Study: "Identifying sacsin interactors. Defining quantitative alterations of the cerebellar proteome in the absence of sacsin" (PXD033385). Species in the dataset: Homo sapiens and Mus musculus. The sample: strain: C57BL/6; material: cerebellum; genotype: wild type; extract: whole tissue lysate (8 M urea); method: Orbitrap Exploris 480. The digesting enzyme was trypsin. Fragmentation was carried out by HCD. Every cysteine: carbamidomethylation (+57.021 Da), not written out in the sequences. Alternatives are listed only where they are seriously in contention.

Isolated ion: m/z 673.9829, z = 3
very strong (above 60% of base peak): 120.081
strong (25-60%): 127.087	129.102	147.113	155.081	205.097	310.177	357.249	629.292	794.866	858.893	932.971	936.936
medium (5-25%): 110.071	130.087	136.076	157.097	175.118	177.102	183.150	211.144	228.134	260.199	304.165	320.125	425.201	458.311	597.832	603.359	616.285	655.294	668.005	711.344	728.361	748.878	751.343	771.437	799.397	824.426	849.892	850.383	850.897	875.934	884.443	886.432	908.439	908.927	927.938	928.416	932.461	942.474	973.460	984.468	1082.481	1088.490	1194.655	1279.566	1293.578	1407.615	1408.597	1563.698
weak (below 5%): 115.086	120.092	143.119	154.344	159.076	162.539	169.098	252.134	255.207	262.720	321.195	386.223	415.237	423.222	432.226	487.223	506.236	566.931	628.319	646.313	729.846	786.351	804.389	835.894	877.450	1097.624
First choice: FGVQSERQDSSAVGFDYK
Posterior probability: 0.99
Mods: none; Chemical formula: C88H130N24O31; Calculated monoisotopic mass: 2018.9334 Da; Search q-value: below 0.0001; Protein: Src substrate cortactin (Cttn, Q60598); Species: Mus musculus; Order taken from the database: E6-R7, G14-F15
Peak assignments: 147.11 is y1 +K, 310.18 is y2 +Y, 425.20 is y3 +D, 629.29 is y5 +GF, 728.36 is y6 +V, 799.40 is y7 +A, 886.43 is y8 +S, 973.46 is y9 +S, 1088.49 is y10 +D, 751.34 is y13 2+ +ERQ, 794.87 is y14 2+ +S, 858.89 is y15 2+ +Q, 908.44 is y16 2+ +V, 936.94 is y17 2+ +G, 205.10 is b2 +FG, 304.17 is b3 +V, 432.23 is b4 +Q, 804.39 is b7 +SER, 932.46 is b8 +Q, 129.10 is y1-H2O, 130.09 is y1-NH3, 711.34 is y6-NH3, 786.35 is y14-NH3 2+, 849.89 is y15-H2O 2+, 850.38 is y15-NH3 2+, 927.94 is y17-H2O 2+, 928.42 is b17-H2O 2+, 177.10 is a2, 157.10 is int GV, 159.08 is int SA, 228.13 is int VQ, 320.13 is int GFD, 487.22 is int RQDS, 120.08 is immonium F, 136.08 is immonium Y